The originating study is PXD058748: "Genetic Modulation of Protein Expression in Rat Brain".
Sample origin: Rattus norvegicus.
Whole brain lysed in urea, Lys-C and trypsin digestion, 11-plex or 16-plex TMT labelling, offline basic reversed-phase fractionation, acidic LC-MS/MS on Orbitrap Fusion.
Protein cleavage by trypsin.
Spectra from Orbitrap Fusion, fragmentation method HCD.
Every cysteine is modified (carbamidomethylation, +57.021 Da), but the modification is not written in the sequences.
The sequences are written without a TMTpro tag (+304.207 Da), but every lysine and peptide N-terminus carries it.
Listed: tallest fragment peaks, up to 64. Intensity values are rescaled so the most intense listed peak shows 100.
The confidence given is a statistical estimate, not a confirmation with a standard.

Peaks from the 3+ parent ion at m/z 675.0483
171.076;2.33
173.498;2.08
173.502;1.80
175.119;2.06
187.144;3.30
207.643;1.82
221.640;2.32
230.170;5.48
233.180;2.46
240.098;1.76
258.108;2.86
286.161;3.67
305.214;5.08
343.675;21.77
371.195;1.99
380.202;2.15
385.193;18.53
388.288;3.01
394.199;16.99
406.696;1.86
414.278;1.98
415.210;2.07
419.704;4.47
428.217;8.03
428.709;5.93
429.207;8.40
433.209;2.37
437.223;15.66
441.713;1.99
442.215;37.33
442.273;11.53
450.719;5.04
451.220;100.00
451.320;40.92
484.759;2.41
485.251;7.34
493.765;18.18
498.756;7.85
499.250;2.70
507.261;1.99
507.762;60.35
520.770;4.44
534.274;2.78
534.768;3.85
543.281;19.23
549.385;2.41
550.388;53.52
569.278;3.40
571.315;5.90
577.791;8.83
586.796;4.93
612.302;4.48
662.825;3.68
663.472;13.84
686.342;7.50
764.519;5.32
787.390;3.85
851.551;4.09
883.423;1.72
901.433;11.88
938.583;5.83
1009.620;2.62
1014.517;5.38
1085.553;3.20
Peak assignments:
451.320 → y_1 +K
550.388 → y_2 +V
663.472 → y_3 +I
764.519 → y_4 +T
851.551 → y_5 +S
938.583 → y_6 +S
1009.620 → y_7 +A
442.273 → b_1 +H
221.640 → b_1^2
571.315 → b_2 +E
286.161 → b_2^2
686.342 → b_3 +D
343.675 → b_3^2
787.390 → b_4 +T
394.199 → b_4^2
901.433 → b_5 +N
451.220 → b_5^2
1014.517 → b_6 +L
507.762 → b_6^2
1085.553 → b_7 +A
543.281 → b_7^2
586.796 → b_8^2 +S
385.193 → b_4-H2O^2
883.423 → b_5-H2O
442.215 → b_5-H2O^2
498.756 → b_6-H2O^2
499.250 → b_6-NH3^2
534.274 → b_7-H2O^2
534.768 → b_7-NH3^2
577.791 → b_8-H2O^2
414.278 → a_1
305.214 → tag ion
Leading candidate: HEDTNLASSTIVK
Probability: 99%
Not ruled out: none found
Chemical formula: C75[13C]14H149N19[15N]4O29
Theoretical neutral mass: 2022.1243 Da
Precursor mass error: -0.6 ppm
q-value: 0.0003
Species: Rattus norvegicus
Measured neutral mass: 2022.123 Da
Order taken from the database: none